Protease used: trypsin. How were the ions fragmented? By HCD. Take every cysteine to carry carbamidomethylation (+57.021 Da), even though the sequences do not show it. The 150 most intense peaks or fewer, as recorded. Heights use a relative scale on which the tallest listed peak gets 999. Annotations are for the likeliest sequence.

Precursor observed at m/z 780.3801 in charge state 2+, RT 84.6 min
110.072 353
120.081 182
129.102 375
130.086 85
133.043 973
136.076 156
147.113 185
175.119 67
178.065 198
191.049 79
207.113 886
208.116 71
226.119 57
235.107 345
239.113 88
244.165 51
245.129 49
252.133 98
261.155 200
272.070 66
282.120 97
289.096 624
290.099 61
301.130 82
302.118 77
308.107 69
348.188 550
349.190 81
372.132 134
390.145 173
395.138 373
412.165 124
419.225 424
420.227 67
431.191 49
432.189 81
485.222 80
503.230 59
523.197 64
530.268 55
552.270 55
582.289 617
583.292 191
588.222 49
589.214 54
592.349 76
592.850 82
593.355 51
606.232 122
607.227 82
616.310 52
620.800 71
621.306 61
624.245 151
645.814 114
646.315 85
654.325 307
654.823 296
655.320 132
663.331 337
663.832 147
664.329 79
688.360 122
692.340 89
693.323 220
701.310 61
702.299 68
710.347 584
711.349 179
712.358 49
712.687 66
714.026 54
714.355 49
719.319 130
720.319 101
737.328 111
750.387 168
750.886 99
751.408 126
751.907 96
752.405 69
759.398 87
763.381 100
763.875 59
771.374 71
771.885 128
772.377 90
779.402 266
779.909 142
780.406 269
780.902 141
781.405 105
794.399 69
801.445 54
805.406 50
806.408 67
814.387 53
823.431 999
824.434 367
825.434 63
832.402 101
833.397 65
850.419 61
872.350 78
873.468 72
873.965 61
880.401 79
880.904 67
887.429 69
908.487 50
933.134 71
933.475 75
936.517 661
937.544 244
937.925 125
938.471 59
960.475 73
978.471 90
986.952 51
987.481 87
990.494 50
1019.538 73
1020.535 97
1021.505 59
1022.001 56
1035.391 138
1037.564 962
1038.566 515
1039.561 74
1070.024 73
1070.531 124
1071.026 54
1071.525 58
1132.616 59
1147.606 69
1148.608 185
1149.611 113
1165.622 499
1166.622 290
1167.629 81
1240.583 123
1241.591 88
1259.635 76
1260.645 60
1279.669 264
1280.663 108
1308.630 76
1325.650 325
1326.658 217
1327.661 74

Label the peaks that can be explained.
120.08 -> imm F; 129.10 -> y1-18; 130.09 -> y1-17; 133.04 -> imm C(cam); 136.08 -> imm Y; 147.11 -> y1; 207.11 -> a2; 208.12 -> a2 iso1; 235.11 -> b2; 261.16 -> y2; 289.10 -> internal-CQ; 290.10 -> internal-CQ iso1; 308.11 -> internal-FC; 348.19 -> y3; 349.19 -> y3 iso1; 372.13 -> internal-CQT-18; 390.15 -> internal-CQT; 395.14 -> b3; 419.23 -> y4; 420.23 -> y4 iso1; 503.23 -> internal-CQTL; 523.20 -> b4; 582.29 -> y5; 583.29 -> y5 iso1; 606.23 -> b5-18; 624.25 -> b5; 654.33 -> y11-18^2; 654.82 -> y11-18^2 iso1; 655.32 -> y11-18^2 iso2; 663.33 -> y11^2; 663.83 -> y11^2 iso1; 664.33 -> y11^2 iso2; 692.34 -> y6-18; 693.32 -> y6-17; 710.35 -> y6; 711.35 -> y6 iso1; 712.36 -> y6 iso2; 719.32 -> b6-18; 720.32 -> b6-18 iso1; 737.33 -> b6; 771.37 -> precursor-18^2; 806.41 -> y7-17; 823.43 -> y7; 824.43 -> y7 iso1; 825.43 -> y7 iso2; 832.40 -> b7-18; 850.42 -> b7; 936.52 -> y8; 978.47 -> b8; 1020.54 -> y9-17; 1037.56 -> y9; 1038.57 -> y9 iso1; 1039.56 -> y9 iso2; 1147.61 -> y10-18; 1165.62 -> y10; 1166.62 -> y10 iso1; 1167.63 -> y10 iso2; 1308.63 -> y11-17; 1325.65 -> y11; 1326.66 -> y11 iso1; 1327.66 -> y11 iso2

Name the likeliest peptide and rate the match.
SFCQTLLQYASNK
How sure: high, 99%